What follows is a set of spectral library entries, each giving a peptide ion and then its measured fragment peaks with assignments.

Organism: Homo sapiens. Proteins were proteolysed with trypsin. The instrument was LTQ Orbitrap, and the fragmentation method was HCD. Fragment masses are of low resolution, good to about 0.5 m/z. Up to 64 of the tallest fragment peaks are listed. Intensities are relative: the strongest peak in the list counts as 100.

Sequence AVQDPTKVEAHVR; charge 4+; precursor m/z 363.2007
'206.14' '16' <y3²⁺>
'209.13' '19'
'211.11' '8'
'212.14' '11'
'213.11' '9'
'216.08' '8'
'226.12' '29'
'227.08' '21'
'228.11' '8'
'230.16' '25'
'231.14' '7'
'235.10' '9'
'237.13' '9'
'241.70' '13' <y4²⁺>
'244.09' '14'
'245.09' '7'
'265.10' '9'
'274.17' '28' <y2>
'281.11' '10'
'283.17' '8'
'297.10' '13'
'299.11' '7' <b3>
'301.09' '7'
'308.17' '8'
'309.11' '8'
'317.12' '9'
'320.11' '7'
'323.15' '7'
'327.18' '31'
'328.19' '9'
'329.22' '8'
'338.13' '13'
'343.06' '8'
'345.09' '48'
'346.13' '29'
'346.57' '14'
'394.23' '7' <y3-NH3>
'400.26' '7'
'408.24' '7'
'409.26' '11'
'411.29' '26' <y3>
'412.22' '9' <y3+i>
'419.74' '10' <y7²⁺>
'420.24' '10'
'424.19' '7'
'426.26' '7'
'437.27' '10'
'465.28' '7' <y4-NH3>
'470.28' '10' <y8²⁺>
'482.32' '63' <y4>
'483.27' '14' <y4+i>
'518.78' '10' <y9²⁺>
'593.32' '11' <y5-H2O>
'594.31' '11' <y5-NH3 or b6-H2O>
'611.36' '79' <y5>
'612.35' '27'
'693.36' '10' <y6-NH3>
'710.44' '100' <y6>
'711.42' '30' <y6+i>
'712.40' '8'
'838.51' '26' <y7>
'839.51' '9'
'939.53' '22' <y8>
'940.53' '11' <y8+i>
Confidence in the match: very strong

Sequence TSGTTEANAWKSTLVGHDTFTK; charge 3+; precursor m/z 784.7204
'201.10' '20'
'226.09' '20'
'228.11' '46' <b3-H2O>
'231.13' '21' <y2-NH3>
'242.10' '18'
'284.15' '20'
'298.07' '22'
'314.13' '20'
'315.14' '21'
'317.09' '18'
'329.12' '19' <b4-H2O>
'341.12' '17'
'355.17' '17'
'387.03' '17'
'395.18' '21' <y3>
'411.20' '21'
'412.19' '21'
'440.22' '18'
'471.26' '19'
'496.24' '38' <y4>
'497.28' '24'
'511.15' '18'
'529.24' '19'
'530.33' '20'
'558.36' '24'
'596.30' '39'
'596.78' '34'
'603.35' '20' <y11²⁺>
'611.28' '42' <y5>
'612.30' '17' <y5+i>
'667.22' '19' <y12²⁺>
'668.41' '20' <b13²⁺>
'685.29' '30'
'687.37' '24'
'735.36' '18'
'748.36' '37' <y6>
'749.42' '18' <y6+i>
'757.31' '17'
'767.36' '24'
'775.95' '18'
'776.38' '33'
'776.95' '24'
'777.49' '18'
'796.36' '18' <y14²⁺>
'805.38' '100' <y7>
'806.43' '32' <y7+i>
'815.37' '22' <b9-H2O>
'853.36' '25' <y15²⁺>
'888.48' '31' <y16²⁺>
'904.47' '46' <y8>
'905.44' '34' <y8+i>
'953.54' '24'
'985.00' '27'
'985.96' '20'
'1017.42' '28' <y9>
'1019.53' '18' <b10>
'1045.48' '18'
'1082.99' '37' <y20²⁺>
'1118.58' '27' <y10>
'1187.58' '20' <y11-H2O>
'1205.60' '98' <y11>
'1206.60' '47' <y11+i>
'1333.77' '32' <y12>
'1334.65' '25' <y12+i>
Confidence in the match: very strong